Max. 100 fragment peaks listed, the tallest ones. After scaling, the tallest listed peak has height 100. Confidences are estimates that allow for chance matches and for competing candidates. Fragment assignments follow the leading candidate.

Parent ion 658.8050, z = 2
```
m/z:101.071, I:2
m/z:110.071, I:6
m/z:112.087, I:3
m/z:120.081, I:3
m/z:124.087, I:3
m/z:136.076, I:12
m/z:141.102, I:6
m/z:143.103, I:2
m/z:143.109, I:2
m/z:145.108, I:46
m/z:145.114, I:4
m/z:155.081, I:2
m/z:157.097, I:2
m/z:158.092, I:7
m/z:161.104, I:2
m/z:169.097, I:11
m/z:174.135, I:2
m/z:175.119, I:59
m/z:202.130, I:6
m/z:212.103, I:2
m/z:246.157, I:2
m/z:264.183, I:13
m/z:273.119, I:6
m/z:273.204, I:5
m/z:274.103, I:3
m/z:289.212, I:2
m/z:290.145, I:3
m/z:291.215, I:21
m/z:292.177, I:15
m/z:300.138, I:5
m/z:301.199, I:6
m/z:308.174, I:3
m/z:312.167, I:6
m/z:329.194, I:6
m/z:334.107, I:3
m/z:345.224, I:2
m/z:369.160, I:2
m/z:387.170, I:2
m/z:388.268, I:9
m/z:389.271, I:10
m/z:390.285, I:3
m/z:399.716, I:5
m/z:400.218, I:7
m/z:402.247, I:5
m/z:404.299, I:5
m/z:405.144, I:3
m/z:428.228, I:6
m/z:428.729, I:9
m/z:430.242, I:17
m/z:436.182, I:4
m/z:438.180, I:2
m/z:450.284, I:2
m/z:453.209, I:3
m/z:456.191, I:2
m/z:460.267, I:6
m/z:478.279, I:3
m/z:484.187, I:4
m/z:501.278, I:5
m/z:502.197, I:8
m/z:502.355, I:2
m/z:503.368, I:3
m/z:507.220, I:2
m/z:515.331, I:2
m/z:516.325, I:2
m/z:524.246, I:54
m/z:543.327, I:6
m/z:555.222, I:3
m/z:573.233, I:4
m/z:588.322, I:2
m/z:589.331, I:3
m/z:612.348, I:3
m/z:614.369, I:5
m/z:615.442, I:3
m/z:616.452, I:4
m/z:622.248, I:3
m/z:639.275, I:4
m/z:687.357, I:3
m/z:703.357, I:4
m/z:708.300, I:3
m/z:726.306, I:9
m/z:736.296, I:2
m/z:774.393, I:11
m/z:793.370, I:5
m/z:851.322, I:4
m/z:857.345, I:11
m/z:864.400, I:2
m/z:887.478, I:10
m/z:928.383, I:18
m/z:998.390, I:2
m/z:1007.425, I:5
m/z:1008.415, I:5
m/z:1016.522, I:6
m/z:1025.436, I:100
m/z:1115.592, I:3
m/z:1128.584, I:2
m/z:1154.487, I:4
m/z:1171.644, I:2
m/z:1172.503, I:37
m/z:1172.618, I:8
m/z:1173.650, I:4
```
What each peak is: 112.087: R-NH3 immonium; 120.081: F immonium; 136.076: Y immonium; 141.102: internal PA-CO; 145.108: intact tag; 158.092: y1-NH3; 169.097: internal PA; 175.119: y1; 264.183: a1; 273.119: y2-NH3; 274.103: internal SDA; 290.145: y2; 292.177: b1; 300.138: internal PAM; 334.107: internal MSD; 387.170: internal PAMS; 405.144: internal AMSD; 436.182: y3-NH3; 453.209: y3; 460.267: b3; 502.197: internal PAMSD; 507.220: y4-NH3; 524.246: y4; 573.233: internal PAMSDA; 622.248: y5-NH3; 639.275: y5; 708.300: y6-H2O; 726.306: y6; 793.370: b6; 857.345: y7; 864.400: b7; 928.383: y8; 1007.425: y9-H2O; 1008.415: y9-NH3; 1025.436: y9
Peptide call: (itraq4)-FPAMSDAYDR, confident
PTMs: an iTRAQ 4-plex tag on the N-terminus
Molecular formula: C55[13C]3H85N14[15N]O18S
Monoisotopic mass: 1315.5989 Da
Precursor mass error: -2.6 ppm
Explained intensity: 58%
Bond coverage: 9 of 9
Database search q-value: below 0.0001

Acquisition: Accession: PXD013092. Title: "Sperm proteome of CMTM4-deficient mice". This sample is of Mus musculus origin. Sample details: material: sperm; itraq mix: Cmtm4 knockout and wild type. Protein digestion was performed with trypsin. The measurements were made on Q Exactive.